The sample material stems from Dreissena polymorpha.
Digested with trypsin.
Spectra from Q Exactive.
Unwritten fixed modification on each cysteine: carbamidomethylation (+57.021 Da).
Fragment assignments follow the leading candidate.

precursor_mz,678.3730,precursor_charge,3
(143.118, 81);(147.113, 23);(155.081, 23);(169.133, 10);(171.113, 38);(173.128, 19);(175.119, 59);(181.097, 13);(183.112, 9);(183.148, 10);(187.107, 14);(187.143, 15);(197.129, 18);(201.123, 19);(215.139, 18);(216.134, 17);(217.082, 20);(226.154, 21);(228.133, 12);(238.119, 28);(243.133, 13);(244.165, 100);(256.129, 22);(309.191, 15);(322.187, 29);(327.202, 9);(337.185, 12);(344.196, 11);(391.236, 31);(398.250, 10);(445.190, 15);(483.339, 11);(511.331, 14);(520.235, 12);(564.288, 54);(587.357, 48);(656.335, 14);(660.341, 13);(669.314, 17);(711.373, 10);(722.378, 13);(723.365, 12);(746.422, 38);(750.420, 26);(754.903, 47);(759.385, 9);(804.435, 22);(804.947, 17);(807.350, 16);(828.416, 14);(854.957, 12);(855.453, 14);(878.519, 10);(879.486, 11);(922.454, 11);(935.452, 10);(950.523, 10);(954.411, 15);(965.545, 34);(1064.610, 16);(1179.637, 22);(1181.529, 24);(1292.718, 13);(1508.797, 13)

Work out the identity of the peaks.
147.11: y(1), 244.17: y(2), 391.24: y(3), 587.36: y(5), 750.42: y(6), 878.52: y(7), 965.55: y(8), 1064.61: y(9), 1179.64: y(10), 1292.72: y(11), 1508.80: y(13), 754.90: y(13)(2+), 804.44: y(14)(2+), 854.96: y(15)(2+), 171.11: b(2), 228.13: b(3), 226.15: y(2)-H2O, 723.37: b(8)-H2O, 143.12: a(2), 155.08: int. GP, 169.13: int. PV-CO, 173.13: int. TV-CO, 183.11: int. TV-H2O, 187.11: int. VS, 197.13: int. PV, 201.12: int. TV, 215.14: int. EL-CO, 216.13: int. SK, 217.08: int. SE, 238.12: int. GPT-H2O, 243.13: int. EL, 256.13: int. GPT, 344.20: int. PVF, 445.19: int. SELD, 855.45: y(15)(2+) iso1

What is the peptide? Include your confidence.
GLGPTVSELDVSKYPVFPK 0.99

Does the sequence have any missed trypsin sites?
missed=1; after K13.

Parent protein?
Isochorismatase-like domain-containing protein (DPMN_000926, A0A9D4MGT2), residues 62 to 80.

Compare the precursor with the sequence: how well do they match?
theoretical_mz=678.3700; error=+4.5 ppm.

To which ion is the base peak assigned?
The ion y(2) accounts for m/z 244.165: the last 2 residues (PK), charge 1+.